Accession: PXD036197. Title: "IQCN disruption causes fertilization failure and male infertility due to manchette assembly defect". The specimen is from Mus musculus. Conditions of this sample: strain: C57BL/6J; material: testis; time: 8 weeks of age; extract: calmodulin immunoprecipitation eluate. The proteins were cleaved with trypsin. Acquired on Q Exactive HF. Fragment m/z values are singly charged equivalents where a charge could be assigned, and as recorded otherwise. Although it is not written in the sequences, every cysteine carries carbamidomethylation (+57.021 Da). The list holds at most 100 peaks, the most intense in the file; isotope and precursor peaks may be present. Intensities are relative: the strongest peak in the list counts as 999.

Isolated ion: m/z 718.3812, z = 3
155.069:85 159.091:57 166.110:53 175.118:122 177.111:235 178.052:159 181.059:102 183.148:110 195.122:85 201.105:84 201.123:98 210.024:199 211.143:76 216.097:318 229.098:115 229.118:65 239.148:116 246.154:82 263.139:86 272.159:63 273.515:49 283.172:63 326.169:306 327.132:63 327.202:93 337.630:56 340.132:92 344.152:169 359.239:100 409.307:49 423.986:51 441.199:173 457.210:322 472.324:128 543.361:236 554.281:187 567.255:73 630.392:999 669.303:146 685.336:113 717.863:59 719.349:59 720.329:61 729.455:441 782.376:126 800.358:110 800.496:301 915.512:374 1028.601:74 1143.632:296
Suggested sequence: SQQPMLDPIDLDAVSALLAR
Reliability: high, 99%
Elemental formula: C93H157N25O31S | Calculated mass: 2152.1198 Da | Error: +0.9 ppm | Explained intensity: 72% | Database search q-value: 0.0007 | Protein match: Protein WWC2 (Wwc2, Q6NXJ0) | Stretches of unproven order: S1-Q2, P4-L6, P8-I9
Assignments:
ion	m/z
y1	175.118
int. PI-CO	183.148
int. PM-CO	201.105
int. LD-CO	201.123
int. PI	211.143
b2	216.097
int. PM	229.098
int. LD	229.118
y2	246.154
int. SAL	272.159
int. LDP	326.169
b3-NH3	327.132
b3	344.152
y3	359.239
int. DPID	441.199
int. PMLD	457.210
y4	472.324
y5	543.361
int. PIDLD	554.281
y6	630.392
b6	685.336
y7	729.455
b7	800.358
y8	800.496
y9	915.512
y10	1028.601
y11	1143.632